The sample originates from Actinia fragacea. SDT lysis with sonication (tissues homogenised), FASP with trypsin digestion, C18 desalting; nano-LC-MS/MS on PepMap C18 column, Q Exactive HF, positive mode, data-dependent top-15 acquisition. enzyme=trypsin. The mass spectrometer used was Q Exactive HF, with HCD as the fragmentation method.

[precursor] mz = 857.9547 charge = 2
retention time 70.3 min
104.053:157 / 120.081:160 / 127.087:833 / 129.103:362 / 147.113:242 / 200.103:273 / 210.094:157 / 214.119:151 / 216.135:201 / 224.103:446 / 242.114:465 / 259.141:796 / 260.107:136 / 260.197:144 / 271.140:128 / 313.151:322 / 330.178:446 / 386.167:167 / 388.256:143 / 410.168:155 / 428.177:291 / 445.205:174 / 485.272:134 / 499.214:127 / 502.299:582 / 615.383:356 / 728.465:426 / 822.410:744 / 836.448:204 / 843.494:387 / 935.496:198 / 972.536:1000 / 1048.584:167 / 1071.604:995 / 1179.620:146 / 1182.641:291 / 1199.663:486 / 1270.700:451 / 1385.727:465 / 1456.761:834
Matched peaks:
y1 +K 147.113
y2 +L 260.197
y3 +Q 388.256
y4 +N 502.299
y5 +L 615.383
y6 +L 728.465
y7 +D 843.494
y8 +E 972.536
y9 +V 1071.604
y10 +Q 1199.663
y11 +A 1270.700
y12 +D 1385.727
y13 +A 1456.761
b2 +(carb)-SK 259.141
b3 +A 330.178
b4 +D 445.205
y1-H2O 129.103
y4-NH3 485.272
y10-NH3 1182.641
b2-NH3 242.114
b3-NH3 313.151
b4-NH3 428.177
b5-NH3 499.214
internal AQ 200.103
internal ADAQ 386.167
Assignment: (carb)-SKADAQVEDLLNQLK
Match probability: 70%
Could also be: SK(carb)ADAQVEDLLNQLK (20%)
The doubt is over which residue is modified.
Source protein: Major antigen-like (LOC116302485, A0A6P8ILG1)
Neutral mass: 1713.895 Da